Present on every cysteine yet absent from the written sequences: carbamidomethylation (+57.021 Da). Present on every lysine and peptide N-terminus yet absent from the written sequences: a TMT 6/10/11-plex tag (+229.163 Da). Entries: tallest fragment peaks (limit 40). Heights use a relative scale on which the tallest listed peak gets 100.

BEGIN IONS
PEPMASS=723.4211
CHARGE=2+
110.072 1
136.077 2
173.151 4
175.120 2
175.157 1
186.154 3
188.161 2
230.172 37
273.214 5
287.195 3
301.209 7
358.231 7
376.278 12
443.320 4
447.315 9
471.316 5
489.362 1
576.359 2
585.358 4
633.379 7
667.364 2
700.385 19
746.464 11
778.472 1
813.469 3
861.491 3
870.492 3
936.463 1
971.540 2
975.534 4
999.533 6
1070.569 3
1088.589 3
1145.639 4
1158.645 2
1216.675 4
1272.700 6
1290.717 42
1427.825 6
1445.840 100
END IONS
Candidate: AGLNDLGQ[Deamidated]AK - near certain
Modifications: deamidation on Q8
Error: -1.0 ppm
Matched intensity: 75%
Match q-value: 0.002
Protein: Chaperonin GroEL (groEL, Q0KDR7)
Position in protein: 312-321
Organism: Cupriavidus necator
Measured neutral mass: 1444.828 Da
Residues whose order the peaks leave open: none
Labelled peaks: 230.17: intact tag | 273.21: a1 | 301.21: b1 | 358.23: b2 | 376.28: y1 | 443.32: a3 | 447.32: y2 | 471.32: b3 | 576.36: y3 | 585.36: b4 | 633.38: y4 | 700.39: b5 | 746.46: y5 | 813.47: b6 | 861.49: y6 | 870.49: b7 | 971.54: a8 | 975.53: y7 | 999.53: b8 | 1070.57: b9 | 1145.64: y9 | 1445.84: p

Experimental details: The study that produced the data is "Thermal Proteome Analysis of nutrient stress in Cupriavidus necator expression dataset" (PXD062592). Sample species: Cupriavidus necator H16. The sample: strain: H16; material: cells. The peptides come from proteins digested with trypsin. Instrument = Q Exactive. These are deconvoluted peaks, so an ion of higher charge, the precursor included, can appear at its 1+ m/z.